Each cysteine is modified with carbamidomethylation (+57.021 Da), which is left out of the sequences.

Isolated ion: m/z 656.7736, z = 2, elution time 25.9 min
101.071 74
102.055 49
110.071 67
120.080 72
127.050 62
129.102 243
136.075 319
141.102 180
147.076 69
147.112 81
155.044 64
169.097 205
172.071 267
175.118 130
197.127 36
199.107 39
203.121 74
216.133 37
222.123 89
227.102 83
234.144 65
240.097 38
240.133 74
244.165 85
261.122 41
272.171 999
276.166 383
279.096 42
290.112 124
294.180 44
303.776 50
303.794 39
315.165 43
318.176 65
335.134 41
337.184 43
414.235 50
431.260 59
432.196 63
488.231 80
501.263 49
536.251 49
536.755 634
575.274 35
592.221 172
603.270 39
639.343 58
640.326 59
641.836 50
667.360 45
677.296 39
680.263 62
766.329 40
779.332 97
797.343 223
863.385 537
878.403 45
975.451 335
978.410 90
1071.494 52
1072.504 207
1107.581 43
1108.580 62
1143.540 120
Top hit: GNYDPYTDDPR - confident, 99%
Mods: none
Chemical formula: C56H77N15O22
Theoretical neutral mass: 1311.5368 Da
Matched intensity: 35%
Bonds covered: 7 of 10
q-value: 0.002
Protein match: Lethal(2) giant larvae protein homolog 1-like isoform X1 (LOC116296285, A0A6P8I5D4)
Protein positions: 488-498
Precursor neutral mass: 1311.533 Da
Cleavage: one end was not made by the enzyme
Peaks accounted for: 175.118 is y1 | 272.171 is y2 | 603.270 is y5 | 766.329 is y6 | 863.385 is y7 | 432.196 is y7^2+ | 978.410 is y8 | 172.071 is b2 | 335.134 is b3 | 155.044 is b2-17 | 592.221 is internal-PYTDD | 136.075 is immonium Y

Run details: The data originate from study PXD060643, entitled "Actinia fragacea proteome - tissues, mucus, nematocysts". The sample is from Actinia fragacea. Experimental condition: extract: SDT buffer protein extract, trypsin digest. The digest was prepared with trypsin. Acquisition: HCD on Q Exactive HF.